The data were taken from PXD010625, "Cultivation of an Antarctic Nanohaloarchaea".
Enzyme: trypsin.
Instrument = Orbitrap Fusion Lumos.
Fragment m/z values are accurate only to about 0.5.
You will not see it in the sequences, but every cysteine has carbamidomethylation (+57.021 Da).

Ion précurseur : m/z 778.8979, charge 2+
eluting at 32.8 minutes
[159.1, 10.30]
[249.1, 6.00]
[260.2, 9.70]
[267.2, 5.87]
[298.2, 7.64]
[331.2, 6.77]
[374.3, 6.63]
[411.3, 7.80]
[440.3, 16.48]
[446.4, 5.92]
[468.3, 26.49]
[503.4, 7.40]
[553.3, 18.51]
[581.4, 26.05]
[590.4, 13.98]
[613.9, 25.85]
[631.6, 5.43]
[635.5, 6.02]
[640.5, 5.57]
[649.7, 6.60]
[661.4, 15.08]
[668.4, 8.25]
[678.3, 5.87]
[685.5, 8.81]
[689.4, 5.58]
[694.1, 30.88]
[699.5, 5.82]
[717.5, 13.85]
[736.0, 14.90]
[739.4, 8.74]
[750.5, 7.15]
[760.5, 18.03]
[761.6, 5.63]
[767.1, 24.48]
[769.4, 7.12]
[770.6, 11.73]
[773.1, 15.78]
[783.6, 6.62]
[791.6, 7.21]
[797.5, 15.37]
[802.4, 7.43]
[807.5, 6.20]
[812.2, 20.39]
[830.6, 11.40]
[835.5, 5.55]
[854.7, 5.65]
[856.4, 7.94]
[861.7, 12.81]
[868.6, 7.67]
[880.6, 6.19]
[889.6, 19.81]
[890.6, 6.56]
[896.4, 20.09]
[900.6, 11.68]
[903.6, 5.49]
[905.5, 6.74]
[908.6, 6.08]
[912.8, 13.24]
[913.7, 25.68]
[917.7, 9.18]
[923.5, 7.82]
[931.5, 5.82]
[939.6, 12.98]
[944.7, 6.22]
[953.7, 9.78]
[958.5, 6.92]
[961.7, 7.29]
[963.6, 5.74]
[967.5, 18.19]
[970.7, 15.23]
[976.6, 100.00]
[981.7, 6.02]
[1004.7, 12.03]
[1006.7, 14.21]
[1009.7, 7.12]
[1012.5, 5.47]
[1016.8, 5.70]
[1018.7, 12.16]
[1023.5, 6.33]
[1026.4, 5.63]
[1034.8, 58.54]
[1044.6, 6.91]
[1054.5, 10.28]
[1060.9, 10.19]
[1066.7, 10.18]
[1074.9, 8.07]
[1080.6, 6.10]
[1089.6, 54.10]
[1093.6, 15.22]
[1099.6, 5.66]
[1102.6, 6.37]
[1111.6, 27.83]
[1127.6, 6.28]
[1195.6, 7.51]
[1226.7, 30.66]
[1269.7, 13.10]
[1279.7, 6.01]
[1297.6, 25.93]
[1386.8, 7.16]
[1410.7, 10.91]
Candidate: GLCHISEVASGWIK
Match confidence: 99%
Mods: only the fixed ones | Elemental formula: C69H109N19O20S | Precursor error: -0.3 ppm | Matched intensity: 51% | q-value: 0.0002 | Order taken from the database: none
Peak identities: immonium W (159.1); y_2 (260.2); b_3 (331.2); a_4 (440.3); y_3 (446.4); b_4 (468.3); y_4 (503.4); a_5 (553.3); b_5 (581.4); y_5 (590.4); y_11++ (613.9); y_6 (661.4); b_6 (668.4); y_12++ (694.1); y_13++ (750.5); y_7 (760.5); y_7 M+1 (761.6); a_7 (769.4); b_7 (797.5); y_8 (889.6); y_8 M+1 (890.6); b_8 (896.4); y_9-H2O (958.5); b_9 (967.5); y_9 (976.6); b_10 (1054.5); y_10 (1089.6); b_11-H2O (1093.6); b_11 (1111.6); y_11 (1226.7); a_12 (1269.7); b_12-H2O (1279.7); b_12 (1297.6); y_12 (1386.8); b_13 (1410.7)